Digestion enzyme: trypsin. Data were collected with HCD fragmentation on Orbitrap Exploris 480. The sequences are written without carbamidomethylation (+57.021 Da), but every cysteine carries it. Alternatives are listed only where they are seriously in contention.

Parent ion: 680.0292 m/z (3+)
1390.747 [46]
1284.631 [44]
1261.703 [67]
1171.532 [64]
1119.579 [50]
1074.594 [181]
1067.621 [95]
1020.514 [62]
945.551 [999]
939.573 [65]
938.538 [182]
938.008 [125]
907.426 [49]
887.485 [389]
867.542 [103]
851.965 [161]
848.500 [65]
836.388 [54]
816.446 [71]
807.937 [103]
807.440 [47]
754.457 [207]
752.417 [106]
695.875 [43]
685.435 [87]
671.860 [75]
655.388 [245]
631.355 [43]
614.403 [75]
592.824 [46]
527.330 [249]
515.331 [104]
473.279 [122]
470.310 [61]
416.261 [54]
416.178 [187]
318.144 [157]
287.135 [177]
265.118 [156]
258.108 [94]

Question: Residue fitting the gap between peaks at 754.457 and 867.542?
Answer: It works out to 113.085, which fits leucine or isoleucine (L/I) (residue mass 113.084).

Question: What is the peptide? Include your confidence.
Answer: YTAAQLEGHEAIVQGPVVR
Probability: 0.99
Alternative assignments: n/a

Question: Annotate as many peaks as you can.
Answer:
265.12 → b2
318.14 → b3-18
470.31 → y4
527.33 → y5
631.36 → y12(2+)
655.39 → y6
695.88 → y13(2+)
752.42 → y14(2+)
754.46 → y7
807.44 → y15-18(2+)
807.94 → y15-17(2+)
816.45 → y15(2+)
851.97 → y16(2+)
867.54 → y8
887.49 → y17(2+)
938.01 → y18(2+)
1067.62 → y10
1171.53 → b11
1261.70 → y12
1284.63 → b12
1390.75 → y13
Looks chimeric with: TGQEPYAVVQLR/2 at m/z 680.86, with b3 287.14, b4 416.18, y3 416.26, y4 515.33, y5 614.40, y6 685.44, y7 848.50, y8 945.55, y9 1074.59